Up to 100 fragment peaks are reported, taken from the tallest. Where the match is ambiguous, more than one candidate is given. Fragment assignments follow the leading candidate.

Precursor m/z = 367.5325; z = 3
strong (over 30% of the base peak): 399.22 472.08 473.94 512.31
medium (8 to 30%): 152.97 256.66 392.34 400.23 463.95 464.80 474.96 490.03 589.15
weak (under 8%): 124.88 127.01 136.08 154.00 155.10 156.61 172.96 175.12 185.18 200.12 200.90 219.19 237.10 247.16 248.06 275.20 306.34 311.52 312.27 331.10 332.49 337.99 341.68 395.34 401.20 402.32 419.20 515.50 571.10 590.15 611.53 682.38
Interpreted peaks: b2 = 155.10, y1 = 175.12, y3(2+) = 200.12, y4(2+) = 256.66, y5(2+) = 306.34, y2 = 312.27, y6(2+) = 341.68, y7(2+) = 392.34, y3 = 399.22, y3 M+1 = 400.23, b4 = 419.20, b9(2+) = 463.95, y8(2+) = 473.94, y4 = 512.31, y6 = 682.38
Potential peptides:
* (+26.02)-AGYTAVISHR 85%
Modifications: an acetaldehyde adduct on the N-terminus | Calculated monoisotopic mass: 1099.5774 Da | Precursor error: -1.6 ppm | Intensity explained: 66% | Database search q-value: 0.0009 | Neutral mass: 1099.576 Da

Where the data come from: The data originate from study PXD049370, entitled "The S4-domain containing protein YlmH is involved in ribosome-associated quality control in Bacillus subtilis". Species of origin: Bacillus subtilis subsp. subtilis str. 168. Sample details: strain: 168; material: cells; medium: LB; extract: anti-FLAG affinity pull-down, in-gel tryptic digest. enzyme=trypsin. Tandem mass spectra were obtained on Q Exactive Plus. MS2 resolution: low (0.5 m/z tolerance).